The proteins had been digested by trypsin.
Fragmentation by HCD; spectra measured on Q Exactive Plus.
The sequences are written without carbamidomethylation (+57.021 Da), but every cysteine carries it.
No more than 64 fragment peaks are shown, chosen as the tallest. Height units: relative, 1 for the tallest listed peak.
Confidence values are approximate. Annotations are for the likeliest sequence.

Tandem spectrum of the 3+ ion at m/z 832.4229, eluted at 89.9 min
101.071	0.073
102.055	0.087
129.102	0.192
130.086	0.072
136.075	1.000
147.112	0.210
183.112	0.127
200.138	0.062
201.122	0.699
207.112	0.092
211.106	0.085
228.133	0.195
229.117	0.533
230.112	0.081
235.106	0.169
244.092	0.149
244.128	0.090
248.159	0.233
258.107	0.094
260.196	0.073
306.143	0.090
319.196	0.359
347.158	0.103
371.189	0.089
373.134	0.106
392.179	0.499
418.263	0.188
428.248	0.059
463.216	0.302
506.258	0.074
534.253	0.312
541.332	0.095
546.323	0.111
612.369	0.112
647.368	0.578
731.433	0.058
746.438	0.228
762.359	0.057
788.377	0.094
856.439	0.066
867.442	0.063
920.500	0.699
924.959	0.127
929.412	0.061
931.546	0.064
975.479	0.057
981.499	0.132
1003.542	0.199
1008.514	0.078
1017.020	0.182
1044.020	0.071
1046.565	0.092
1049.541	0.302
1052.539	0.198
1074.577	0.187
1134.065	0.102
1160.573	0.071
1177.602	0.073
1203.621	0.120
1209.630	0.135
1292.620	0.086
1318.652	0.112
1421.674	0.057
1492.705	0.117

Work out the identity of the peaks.
- 147.112: y1
- 248.159: y2
- 319.196: y3
- 418.263: y4
- 546.323: y5
- 647.368: y6
- 746.438: y7
- 920.500: y9
- 1049.541: y10
- 1177.602: y11
- 1292.620: y12
- 1421.674: y13
- 1492.705: y14
- 867.442: y16++
- 981.499: y18++
- 1017.020: y19++
- 1052.539: y20++
- 1134.065: y21++
- 229.117: b2
- 392.179: b3
- 463.216: b4
- 534.253: b5
- 762.359: b7
- 1003.542: b9
- 1074.577: b10
- 1203.621: b11
- 1318.652: b12
- 788.377: b14++
- 129.102: y1-H2O
- 130.086: y1-NH3
- 1160.573: y11-NH3
- 1044.020: y20-NH3++
- 211.106: b2-H2O
- 201.122: a2
- 506.258: a5
- 200.138: int. QV-CO
- 207.112: int. YA-CO
- 228.133: int. QV
- 230.112: int. TQ
- 235.106: int. YA
- 244.092: int. DQ
- 244.128: int. DK
- 258.107: int. QE
- 306.143: int. YAA
- 371.189: int. AALD
- 373.134: int. EDQ
- 428.248: int. ALDK
- 101.071: immonium Q
- 102.055: immonium E
- 136.075: immonium Y

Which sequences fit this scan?
DLYAALDKIAEDQESSVTQVATK - near certain, 99%

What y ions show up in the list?
y1, y2, y3, y4, y5, y6, y7, y9, y10, y11, y12, y13, y14, y16, y18, y19, y20 and y21.

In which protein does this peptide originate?
assimilatory sulfite reductase (ferredoxin) (AXG93_2520s1130, A0A176W3K7), residues 769 to 791; number of other genes with the same peptide: 1.

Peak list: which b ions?
b2, b3, b4, b5, b7, b9, b10, b11, b12 and b14.